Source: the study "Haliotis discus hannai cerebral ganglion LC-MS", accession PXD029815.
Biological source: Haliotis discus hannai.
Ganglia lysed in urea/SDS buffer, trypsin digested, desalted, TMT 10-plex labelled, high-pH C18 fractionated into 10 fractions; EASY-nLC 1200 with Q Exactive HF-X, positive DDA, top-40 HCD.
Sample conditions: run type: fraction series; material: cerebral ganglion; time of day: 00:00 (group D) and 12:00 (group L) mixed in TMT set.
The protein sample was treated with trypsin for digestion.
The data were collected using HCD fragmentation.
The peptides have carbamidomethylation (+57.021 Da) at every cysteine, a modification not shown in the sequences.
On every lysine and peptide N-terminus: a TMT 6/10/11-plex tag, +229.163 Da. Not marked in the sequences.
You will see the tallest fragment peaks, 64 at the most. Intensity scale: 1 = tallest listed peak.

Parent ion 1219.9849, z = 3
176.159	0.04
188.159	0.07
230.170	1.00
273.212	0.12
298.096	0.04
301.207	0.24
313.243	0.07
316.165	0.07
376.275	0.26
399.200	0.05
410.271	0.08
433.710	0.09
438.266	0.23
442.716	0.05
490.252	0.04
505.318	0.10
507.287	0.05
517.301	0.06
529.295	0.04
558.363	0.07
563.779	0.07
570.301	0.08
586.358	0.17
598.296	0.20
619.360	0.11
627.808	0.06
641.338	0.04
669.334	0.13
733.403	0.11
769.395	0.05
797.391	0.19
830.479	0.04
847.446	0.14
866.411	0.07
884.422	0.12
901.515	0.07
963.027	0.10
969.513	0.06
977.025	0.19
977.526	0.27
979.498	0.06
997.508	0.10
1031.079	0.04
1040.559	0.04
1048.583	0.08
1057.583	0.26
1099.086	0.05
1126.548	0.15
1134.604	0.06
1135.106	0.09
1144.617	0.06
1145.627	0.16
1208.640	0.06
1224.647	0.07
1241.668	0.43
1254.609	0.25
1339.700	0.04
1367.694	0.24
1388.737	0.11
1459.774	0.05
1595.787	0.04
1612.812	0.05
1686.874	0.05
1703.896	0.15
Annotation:
y1 +K 376.275
y2 +E 505.318
y3 +N 619.360
y4 +N 733.403
y5 +N 847.446
y7 +PL 1057.583
y7^2 529.295
y8 +S 1144.617
y9 +P 1241.668
y10 +F 1388.737
y11 +A 1459.774
y13 +PF 1703.896
y14^2 +K 1031.079
b1 +A 301.207
b2 +H 438.266
b3 +C 598.296
b4 +A 669.334
b5 +Q 797.391
b5^2 399.200
b6 +S 884.422
b6^2 442.716
b7 +I 997.508
b8 +E 1126.548
b8^2 563.779
b9 +Q 1254.609
b9^2 627.808
b10 +L 1367.694
b12 +PM 1595.787
b13^2 +K 977.025
b15^2 +PF 1099.086
b16^2 +A 1134.604
y7-NH3 1040.559
y9-NH3 1224.647
y13-NH3 1686.874
b6-H2O 866.411
b6-H2O^2 433.710
b7-H2O 979.498
b7-H2O^2 490.252
b20-H2O^2 1339.700
a1 273.212
a2 410.271
a3 570.301
a4 641.338
a5 769.395
a7 969.513
int HC 298.096
int PFA 316.165
int PMK 586.358
int PMKPF 830.479
int PMKPFA 901.515
intact tag 230.170
b13^2 13C 977.526
b16^2 13C 1135.106
y8 13C 1145.627
Best match: AHCAQSIEQLPMKPFAFPSPLNNNEK at M+2
Posterior probability: 99%
Chemical formula: C155[13C]12H262N39[15N]3O45S2 | Calculated mass: 3654.9259 Da | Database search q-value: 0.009 | Protein: Hemocyanin type 1 (A0A7R6RYX0) | Residues: 673-698 | Neutral mass: 3656.933 Da (M+2 peak)